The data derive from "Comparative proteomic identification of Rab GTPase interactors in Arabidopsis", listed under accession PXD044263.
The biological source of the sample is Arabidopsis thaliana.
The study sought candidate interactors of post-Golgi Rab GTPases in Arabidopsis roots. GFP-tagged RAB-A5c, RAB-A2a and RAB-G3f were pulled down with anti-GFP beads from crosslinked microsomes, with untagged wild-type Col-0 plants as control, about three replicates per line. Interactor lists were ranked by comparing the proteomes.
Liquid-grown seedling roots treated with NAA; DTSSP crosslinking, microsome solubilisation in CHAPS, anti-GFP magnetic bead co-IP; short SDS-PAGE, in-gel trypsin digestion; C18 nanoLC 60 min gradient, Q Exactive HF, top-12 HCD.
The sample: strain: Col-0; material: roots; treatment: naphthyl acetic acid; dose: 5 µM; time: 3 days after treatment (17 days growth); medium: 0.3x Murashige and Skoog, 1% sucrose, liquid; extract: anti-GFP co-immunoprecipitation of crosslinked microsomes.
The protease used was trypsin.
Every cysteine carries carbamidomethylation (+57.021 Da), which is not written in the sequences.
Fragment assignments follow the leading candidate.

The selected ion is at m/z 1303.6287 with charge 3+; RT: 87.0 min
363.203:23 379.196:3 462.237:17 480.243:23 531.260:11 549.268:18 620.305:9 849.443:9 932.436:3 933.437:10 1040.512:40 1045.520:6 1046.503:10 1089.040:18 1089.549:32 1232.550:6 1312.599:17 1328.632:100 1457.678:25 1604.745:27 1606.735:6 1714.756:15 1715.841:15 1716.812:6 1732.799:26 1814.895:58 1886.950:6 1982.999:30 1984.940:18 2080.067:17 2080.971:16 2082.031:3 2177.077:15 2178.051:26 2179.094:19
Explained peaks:
363.20 → PPPA internal
379.20 → b4
462.24 → b5-H2O
480.24 → b5
549.27 → b6-H2O
620.31 → b7-H2O
932.44 → y7
1040.51 → y18^2
1045.52 → y8
1089.04 → y19^2
1089.55 → y19^2 M+1
1312.60 → b13
1328.63 → y11
1457.68 → y12
1604.75 → y13
1732.80 → b16
1814.90 → y15
1983.00 → y17
2177.08 → y19
Plausible peptides:
1. [Gln->pyro-Glu]-QPIGTSAQSTDKDYKEPPPAPLFEPGELSSWSFYR, probability 90%
Chemical formula: C179H258N42O57
Calculated monoisotopic mass: 3907.8581 Da
Error: +1.6 ppm
Neutral mass: 3907.864 Da